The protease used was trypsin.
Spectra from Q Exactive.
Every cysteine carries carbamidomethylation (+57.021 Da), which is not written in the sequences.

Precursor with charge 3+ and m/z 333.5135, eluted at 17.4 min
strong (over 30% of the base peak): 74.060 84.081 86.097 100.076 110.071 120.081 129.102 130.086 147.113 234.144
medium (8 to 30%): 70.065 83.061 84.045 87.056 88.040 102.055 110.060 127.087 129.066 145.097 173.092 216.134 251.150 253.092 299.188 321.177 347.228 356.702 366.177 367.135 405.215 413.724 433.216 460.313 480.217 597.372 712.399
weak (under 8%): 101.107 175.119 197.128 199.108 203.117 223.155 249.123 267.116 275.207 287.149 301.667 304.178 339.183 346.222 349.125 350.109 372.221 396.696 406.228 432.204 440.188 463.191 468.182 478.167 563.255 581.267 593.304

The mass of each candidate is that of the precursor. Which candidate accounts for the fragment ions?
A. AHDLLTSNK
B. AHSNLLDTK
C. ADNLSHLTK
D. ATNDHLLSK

D

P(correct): 99%
Identified fragments: imm K-NH3 at 84.081, y1-H2O at 129.102, imm L/I at 86.097, y1(2+) at 74.060, y1 at 147.113, y2 at 234.144, y1-NH3 at 130.086, imm H at 110.071, a2 at 145.097, y3 at 347.228, y2-H2O at 216.134, internal NDH at 367.135, internal DHL at 366.177, y4 at 460.313, y7-NH3(2+) at 405.215, y7(2+) at 413.724, y5 at 597.372, internal NDHL at 480.217, y6 at 712.399, y5(2+) at 299.188, imm D at 88.040, imm N at 87.056, b2 at 173.092, y6(2+) at 356.702, internal TNDH at 468.182, imm K at 101.107